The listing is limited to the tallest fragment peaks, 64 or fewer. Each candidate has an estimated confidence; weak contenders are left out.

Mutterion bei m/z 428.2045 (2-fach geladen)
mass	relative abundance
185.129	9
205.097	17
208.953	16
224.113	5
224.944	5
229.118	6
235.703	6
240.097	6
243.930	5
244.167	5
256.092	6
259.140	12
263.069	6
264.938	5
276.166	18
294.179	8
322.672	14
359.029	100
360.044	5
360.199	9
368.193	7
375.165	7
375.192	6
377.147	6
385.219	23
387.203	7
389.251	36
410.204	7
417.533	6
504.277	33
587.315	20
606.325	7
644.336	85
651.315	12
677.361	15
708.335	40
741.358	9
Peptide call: FGM(ox)DITR
Reliability: almost certain, 99%
Runners-up: none in contention
Chemical formula: C36H58N10O12S | Precursor mass error: -1.4 ppm | Matched intensity: 46% | Bond coverage: 5 of 6 | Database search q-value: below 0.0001 | Measured neutral mass: 854.394 Da
Assigned peaks: y2 +TR at 276.17; y3 +I at 389.25; y4 +D at 504.28; y5 +M(ox) at 651.32; y6 +G at 708.34; b2 +FG at 205.10; y2-NH3 at 259.14; y5-CH4SO at 587.32; y6-CH4SO at 644.34

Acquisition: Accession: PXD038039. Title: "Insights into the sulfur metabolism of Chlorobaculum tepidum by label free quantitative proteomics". Species: Chlorobaculum tepidum TLS. Proteolytic enzyme: trypsin. Precursor fragmentation: HCD.